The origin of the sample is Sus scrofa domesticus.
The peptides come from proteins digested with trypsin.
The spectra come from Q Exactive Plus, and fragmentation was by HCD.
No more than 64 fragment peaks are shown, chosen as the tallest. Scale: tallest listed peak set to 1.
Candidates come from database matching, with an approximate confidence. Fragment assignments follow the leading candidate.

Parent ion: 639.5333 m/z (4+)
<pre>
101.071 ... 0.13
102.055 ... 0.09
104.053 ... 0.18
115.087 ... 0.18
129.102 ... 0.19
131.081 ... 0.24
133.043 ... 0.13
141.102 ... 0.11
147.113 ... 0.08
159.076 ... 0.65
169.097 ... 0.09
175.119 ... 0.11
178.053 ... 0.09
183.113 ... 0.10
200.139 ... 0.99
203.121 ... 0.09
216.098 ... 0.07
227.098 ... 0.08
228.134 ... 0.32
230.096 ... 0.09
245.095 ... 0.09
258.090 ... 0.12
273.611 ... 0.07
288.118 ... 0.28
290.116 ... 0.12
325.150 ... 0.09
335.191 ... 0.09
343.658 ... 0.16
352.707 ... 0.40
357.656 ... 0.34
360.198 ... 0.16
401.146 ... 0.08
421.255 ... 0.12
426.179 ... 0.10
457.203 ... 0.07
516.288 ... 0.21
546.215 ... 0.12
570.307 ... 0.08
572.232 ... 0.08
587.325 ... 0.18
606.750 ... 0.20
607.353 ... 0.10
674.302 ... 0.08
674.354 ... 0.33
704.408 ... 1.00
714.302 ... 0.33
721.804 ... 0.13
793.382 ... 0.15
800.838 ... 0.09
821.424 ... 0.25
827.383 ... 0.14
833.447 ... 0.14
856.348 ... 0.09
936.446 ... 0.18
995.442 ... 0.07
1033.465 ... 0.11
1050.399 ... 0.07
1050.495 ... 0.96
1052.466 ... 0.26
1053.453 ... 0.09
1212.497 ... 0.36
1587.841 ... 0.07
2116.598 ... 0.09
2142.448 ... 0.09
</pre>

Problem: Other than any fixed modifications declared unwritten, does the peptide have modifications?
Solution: Yes, the peptide has carbamidomethylation on C1, carbamidomethylation on C4 and carbamidomethylation on C13.

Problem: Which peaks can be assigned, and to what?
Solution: 101.07 -> immonium Q, 104.05 -> immonium M, 129.10 -> y1-H2O, 133.04 -> a1, 147.11 -> y1, 273.61 -> b4++, 290.12 -> int(SAM), 335.19 -> y3, 357.66 -> b6++, 426.18 -> int(PC[+57.0215]PA), 546.22 -> b4, 606.75 -> y11++, 714.30 -> b6, 721.80 -> y13++, 793.38 -> y7, 800.84 -> y15++, 827.38 -> b7, 856.35 -> y16-NH3++, 995.44 -> y9, 1052.47 -> y10, 1212.50 -> y11

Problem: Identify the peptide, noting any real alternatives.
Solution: C[+57.0215]KPC[+57.0215]PAIQSAMVC[+57.0215]GSDGHTYTSK
Estimated probability: 0.99

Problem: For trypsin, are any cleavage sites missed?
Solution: The peptide contains none.